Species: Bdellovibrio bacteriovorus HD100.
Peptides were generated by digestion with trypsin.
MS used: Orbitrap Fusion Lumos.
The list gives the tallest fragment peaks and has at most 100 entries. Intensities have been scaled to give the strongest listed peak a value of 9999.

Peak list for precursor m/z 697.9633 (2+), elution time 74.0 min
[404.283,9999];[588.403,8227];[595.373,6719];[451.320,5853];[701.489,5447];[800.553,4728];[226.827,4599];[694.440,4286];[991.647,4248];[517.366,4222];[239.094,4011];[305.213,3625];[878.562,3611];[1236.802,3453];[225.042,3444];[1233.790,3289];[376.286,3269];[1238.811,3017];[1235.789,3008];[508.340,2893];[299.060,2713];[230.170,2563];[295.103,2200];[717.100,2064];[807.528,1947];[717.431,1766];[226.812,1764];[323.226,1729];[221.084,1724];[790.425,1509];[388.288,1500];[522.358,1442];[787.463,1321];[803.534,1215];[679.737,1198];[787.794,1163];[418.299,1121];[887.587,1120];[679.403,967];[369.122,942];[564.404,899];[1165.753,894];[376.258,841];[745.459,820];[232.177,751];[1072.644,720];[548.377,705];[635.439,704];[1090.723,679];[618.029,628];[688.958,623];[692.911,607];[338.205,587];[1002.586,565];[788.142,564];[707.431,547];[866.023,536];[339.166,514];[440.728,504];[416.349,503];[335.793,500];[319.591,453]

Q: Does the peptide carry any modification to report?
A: Yes, the peptide is modified: a TMTpro tag on the N-terminus and a TMTpro tag on K8.

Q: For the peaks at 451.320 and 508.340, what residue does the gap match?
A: Between the peaks lies a gap of 57.020, matching glycine (G), for which the residue mass is 57.021.

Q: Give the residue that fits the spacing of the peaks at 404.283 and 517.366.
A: The spacing of 113.083 matches leucine or isoleucine (L/I), whose residue mass is 113.084.

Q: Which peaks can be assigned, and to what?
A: {"whole tag": 305.213, "a1": 376.286, "b1": 404.283, "y1": 451.320, "y2": 508.340, "b2": 517.366, "b3": 588.403, "y3": 595.373, "p-H2O(2+)": 688.958, "y4": 694.440, "b4": 701.489, "b5": 800.553, "y5": 807.528, "y6": 878.562, "b6": 887.587, "y7": 991.647}

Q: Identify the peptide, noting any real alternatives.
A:
* (tmtpro)-VIAIVSGK(tmtpro), 0.99

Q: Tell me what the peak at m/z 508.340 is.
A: That's y2 at m/z 508.340, in other words the last 2 residues (GK), charge 1+.

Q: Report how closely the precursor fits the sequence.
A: Using the theoretical m/z of 697.9650, one obtains an error of -2.4 ppm.

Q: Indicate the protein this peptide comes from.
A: Aspartate aminotransferase (AZI86_16140, A0A150WHH6), residues 87 to 94; the same sequence is also encoded elsewhere (other genes: 3).